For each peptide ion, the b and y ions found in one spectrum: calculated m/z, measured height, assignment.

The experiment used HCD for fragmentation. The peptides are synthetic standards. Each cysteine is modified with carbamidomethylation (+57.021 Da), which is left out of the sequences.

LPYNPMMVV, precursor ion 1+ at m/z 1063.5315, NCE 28
211.144,11 b2;
348.195,8 y3;
374.207,12 b3;
488.250,100 b4;
576.288,83 y5;
585.303,17 b5;
690.331,14 y6;
716.344,53 b6;
847.384,70 b7;
946.453,69 b8;
950.447,13 y8

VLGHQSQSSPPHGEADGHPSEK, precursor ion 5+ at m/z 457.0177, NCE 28
147.113,14 y1;
213.160,18 b2;
230.624,18 y4(2+);
276.155,5 y2;
299.153,5 y5(2+);
327.664,69 y6(2+);
363.187,9 y3;
388.507,6 y11(3+);
420.858,6 y12(3+);
453.209,98 y13(3+);
460.240,100 y4;
482.220,13 y14(3+);
511.231,8 y15(3+);
513.728,64 y10(2+);
582.257,28 y11(2+);
582.927,8 y17(3+);
630.784,39 y12(2+);
654.321,7 y6;
679.310,92 y13(2+);
712.323,8 b21(3+);
722.826,19 y14(2+);
766.342,22 y15(2+);
1026.449,9 y10

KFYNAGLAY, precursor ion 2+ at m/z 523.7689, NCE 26
182.081,100 y1;
253.118,47 y2;
276.171,1 b2;
312.661,2 b5(2+);
341.171,8 b6(2+);
366.202,1 y3;
397.713,5 b7(2+);
423.224,1 y4;
433.232,2 b8(2+);
439.234,3 b3;
494.261,1 y5;
553.277,2 b4;
608.304,1 y6;
624.314,5 b5;
681.336,33 b6;
794.420,86 b7;
865.457,84 b8

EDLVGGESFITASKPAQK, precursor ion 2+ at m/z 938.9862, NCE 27
147.113,7 y1;
245.077,26 b2;
275.171,5 y2;
346.208,3 y3;
358.161,63 b3;
443.261,67 y4;
457.229,13 b4;
514.251,5 b5;
571.272,4 b6;
571.356,15 y5;
589.332,4 y11(2+);
653.854,4 y12(2+);
658.388,25 y6;
682.364,8 y13(2+);
700.315,9 b7;
710.875,46 y14(2+);
729.425,19 y7;
760.409,37 y15(2+);
787.347,7 b8;
816.951,31 y16(2+);
830.473,61 y8;
874.465,7 y17(2+);
934.415,10 b9;
943.557,35 y9;
1047.499,10 b10;
1090.625,20 y10;
1148.547,4 b11;
1177.658,41 y11;
1219.584,2 b12;
1306.700,11 y12;
1363.722,22 y13;
1420.743,100 y14;
1434.711,5 b14;
1519.812,12 y15;
1531.764,2 b15;
1602.801,1 b16;
1730.859,2 b17

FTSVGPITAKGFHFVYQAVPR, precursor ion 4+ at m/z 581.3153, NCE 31
175.119,6 y1;
249.123,52 b2;
272.172,23 y2;
285.672,1 y5(2+);
336.155,3 b3;
367.203,7 y6(2+);
371.240,10 y3;
442.277,32 y4;
448.575,1 b13(3+);
492.245,3 b5;
507.277,2 y13(3+);
530.295,1 b11(2+);
540.960,2 y14(3+);
558.801,8 y9(2+);
570.336,31 y5;
578.654,2 y15(3+);
611.005,28 y16(3+);
630.012,100 y17(3+);
632.335,2 y10(2+);
660.846,8 y11(2+);
663.035,22 y18(3+);
672.359,10 b13(2+);
692.046,40 y19(3+);
724.893,12 y12(2+);
725.729,15 y20(3+);
733.399,64 y6;
760.412,16 y13(2+);
803.430,2 b8;
810.936,36 y14(2+);
832.468,28 y7;
867.478,8 y15(2+);
916.004,18 y16(2+);
944.515,53 y17(2+);
979.536,14 y8;
994.049,4 y18(2+);
1116.595,4 y9;
1263.663,1 y10;
1320.685,5 y11;
1448.780,1 y12

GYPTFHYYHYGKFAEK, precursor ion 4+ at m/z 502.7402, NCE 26
147.113,2 y1;
221.092,6 b2;
276.155,1 y2;
347.193,1 y3;
421.724,2 y7(2+);
435.880,1 y10(3+);
481.567,1 y11(3+);
490.253,3 y8(2+);
494.261,1 y4;
530.589,3 y12(3+);
554.589,1 b13(3+);
564.272,6 y13(3+);
571.785,1 y9(2+);
583.756,1 b9(2+);
596.623,100 y14(3+);
653.317,3 y10(2+);
679.377,4 y6;
721.846,6 y11(2+);
795.380,10 y12(2+);
831.380,1 b13(2+);
842.441,4 y7;
845.904,7 y13(2+);
979.500,1 y8;
1142.563,1 y9;
1305.626,1 y10

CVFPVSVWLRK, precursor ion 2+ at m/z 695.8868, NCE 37
147.113,7 y1;
260.106,80 b2;
303.214,4 y2;
407.175,11 b3;
416.298,5 y3;
444.277,2 y7(2+);
492.803,9 y8(2+);
566.337,4 y9(2+);
602.377,12 y4;
701.446,8 y5;
788.478,39 y6;
887.546,18 y7;
984.599,100 y8;
1131.667,42 y9;
1230.736,2 y10

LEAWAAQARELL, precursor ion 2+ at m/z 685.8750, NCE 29
132.102,3 y1;
243.134,77 b2;
245.186,4 y2;
314.171,56 b3;
374.229,1 y3;
499.264,3 b9(2+);
500.250,12 b4;
530.330,13 y4;
563.786,8 b10(2+);
564.812,2 y10(2+);
571.287,12 b5;
601.367,23 y5;
620.328,1 b11(2+);
629.333,1 y11(2+);
642.325,4 b6;
729.425,31 y6;
770.383,2 b7;
800.462,75 y7;
841.420,1 b8;
871.500,100 y8;
997.521,8 b9;
1057.579,37 y9;
1126.564,11 b10;
1128.616,46 y10;
1239.648,3 b11;
1257.659,5 y11

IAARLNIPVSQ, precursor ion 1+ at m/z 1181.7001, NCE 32
185.128,8 b2;
234.108,21 y2;
412.267,46 b4;
430.230,100 y4;
525.351,18 b5;
543.314,15 y5;
639.394,51 b6;
752.478,56 b7;
948.599,18 b9;
997.579,10 y9;
1035.631,61 b10

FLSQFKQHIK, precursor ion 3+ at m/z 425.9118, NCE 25
147.113,17 y1;
260.197,6 y2;
261.160,8 b2;
327.208,5 y5(2+);
397.256,1 y3;
400.742,2 y6(2+);
464.772,2 y7(2+);
508.288,100 y8(2+);
525.314,2 y4;
564.830,56 y9(2+);
800.478,9 y6

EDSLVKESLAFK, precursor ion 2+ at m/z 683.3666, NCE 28
147.113,36 y1;
245.077,11 b2;
294.181,43 y2;
332.109,29 b3;
365.218,16 y3;
401.203,3 b7(2+);
411.740,3 y7(2+);
445.193,25 b4;
461.274,7 y8(2+);
478.302,4 y4;
517.816,9 y9(2+);
536.780,1 b10(2+);
544.261,14 b5;
561.332,100 y10(2+);
565.334,17 y5;
618.845,25 y11(2+);
672.356,2 b6;
694.377,36 y6;
801.399,7 b7;
822.472,77 y7;
888.431,3 b8;
921.540,49 y8;
1001.515,4 b9;
1034.625,8 y9;
1072.552,15 b10;
1121.656,8 y10;
1219.620,8 b11;
1236.683,1 y11

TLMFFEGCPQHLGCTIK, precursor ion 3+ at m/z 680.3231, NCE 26
147.113,5 y1;
215.139,79 b2;
260.197,2 y2;
346.180,20 b3;
361.245,1 y3;
414.723,1 y7(2+);
493.248,5 b4;
521.275,1 y4;
527.279,9 y9(2+);
578.297,8 y5;
607.294,4 y10(2+);
635.805,27 y11(2+);
640.316,2 b5;
700.326,30 y12(2+);
769.359,1 b6;
773.861,85 y13(2+);
826.380,1 b7;
828.440,5 y7;
839.862,1 b14(2+);
847.395,86 y14(2+);
912.915,100 y15(2+);
956.498,1 y8;
969.457,2 y16(2+);
1053.551,16 y9;
1213.582,1 y10;
1270.603,4 y11;
1399.646,1 y12

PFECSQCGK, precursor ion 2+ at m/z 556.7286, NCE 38
147.113,100 y1;
204.134,30 y2;
245.128,61 b2;
364.165,87 y3;
374.171,20 b3;
579.255,49 y5;
739.286,62 y6;
868.329,80 y7;
1015.397,82 y8

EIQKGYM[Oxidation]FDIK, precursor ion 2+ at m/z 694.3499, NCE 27
147.113,36 y1;
243.134,11 b2;
260.197,100 y2;
371.193,16 b3;
375.224,8 y3;
499.287,3 b4;
509.257,8 y8(2+);
522.292,8 y4;
556.309,4 b5;
573.287,26 y9(2+);
621.297,2 b10(2+);
629.829,14 y10(2+);
669.328,8 y5;
719.372,5 b6;
832.391,8 y6;
866.408,3 b7;
889.412,64 y7;
1013.476,2 b8;
1017.507,32 y8;
1128.503,42 b9;
1145.566,11 y9;
1241.587,7 b10